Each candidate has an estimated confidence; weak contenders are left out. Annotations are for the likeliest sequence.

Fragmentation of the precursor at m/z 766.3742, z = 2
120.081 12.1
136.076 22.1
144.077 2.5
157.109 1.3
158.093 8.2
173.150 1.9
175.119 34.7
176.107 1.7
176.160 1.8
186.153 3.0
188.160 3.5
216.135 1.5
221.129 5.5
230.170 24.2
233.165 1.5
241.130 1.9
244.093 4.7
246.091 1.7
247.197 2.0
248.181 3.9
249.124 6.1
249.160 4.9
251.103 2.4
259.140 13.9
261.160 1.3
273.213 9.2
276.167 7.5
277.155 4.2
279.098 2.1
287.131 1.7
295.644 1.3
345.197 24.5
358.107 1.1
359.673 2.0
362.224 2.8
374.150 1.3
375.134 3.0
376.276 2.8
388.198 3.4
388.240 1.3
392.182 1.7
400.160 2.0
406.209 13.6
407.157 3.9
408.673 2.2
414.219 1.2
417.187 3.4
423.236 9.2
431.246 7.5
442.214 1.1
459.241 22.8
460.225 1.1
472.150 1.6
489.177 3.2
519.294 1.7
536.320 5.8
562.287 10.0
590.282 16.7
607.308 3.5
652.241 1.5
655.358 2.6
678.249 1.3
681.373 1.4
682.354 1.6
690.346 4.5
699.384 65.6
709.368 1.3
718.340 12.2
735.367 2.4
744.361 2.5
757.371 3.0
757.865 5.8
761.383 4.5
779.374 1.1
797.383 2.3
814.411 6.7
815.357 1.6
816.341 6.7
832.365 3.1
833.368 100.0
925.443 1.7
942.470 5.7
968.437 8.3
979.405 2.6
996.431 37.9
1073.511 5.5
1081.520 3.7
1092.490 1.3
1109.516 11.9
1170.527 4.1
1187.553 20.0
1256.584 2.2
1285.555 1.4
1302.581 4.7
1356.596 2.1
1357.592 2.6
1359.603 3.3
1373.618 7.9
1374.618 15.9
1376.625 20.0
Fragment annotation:
y1 175.119
y2 276.167
y3 423.236
y4 536.320
y5 699.384
y6 814.411
y7 942.470
y8 1073.511
y9 1187.553
b1 345.197
b2 459.241
b3 590.282
b4 718.340
b5 833.368
b6 996.431
b7 1109.516
b8 1256.584
y1-H2O 157.109
y1-NH3 158.093
y2-NH3 259.140
y3-NH3 406.209
y4-NH3 519.294
y5-H2O 681.373
y5-NH3 682.354
y6-NH3 797.383
y7-NH3 925.443
y9-NH3 1170.527
b2-NH3 442.214
b5-H2O 815.357
b5-NH3 816.341
b6-NH3 979.405
b7-NH3 1092.490
a2 431.246
a3 562.287
a4 690.346
a6 968.437
a7 1081.520
parent-H2O^2+ 757.371
parent-NH3^2+ 757.865
FT-CO internal 221.129
IF-CO internal 233.165
QD internal 244.093
NM internal 246.091
FT internal 249.124
YI-CO internal 249.160
DY-CO internal 251.103
IF internal 261.160
YI internal 277.155
DY internal 279.098
NMQ internal 374.150
MQD internal 375.134
DYI internal 392.182
QDY internal 407.157
NMQD internal 489.177
F immonium 120.081
Y immonium 136.076
intact tag 230.170
Assignment: (tmt)-DNMQDYIFTR [99%]
Mods: a TMT 6/10/11-plex tag on the N-terminus
Formula: C64[13C]4H103N16[15N]O21S
Explained intensity: 81%
Bond coverage: 9 of 9
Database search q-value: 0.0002
Neutral mass: 1530.734 Da
Order not shown by the fragments: none

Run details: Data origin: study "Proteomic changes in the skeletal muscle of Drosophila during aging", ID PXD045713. The sample analysed here came from Drosophila melanogaster. Sample conditions: run type: fraction series; strain: w1118; material: thorax (skeletal muscle), male; mixed conditions: age 1 week and 8 weeks; fraction: 15. enzyme=trypsin. Instrument: Orbitrap Fusion (fragmentation by HCD).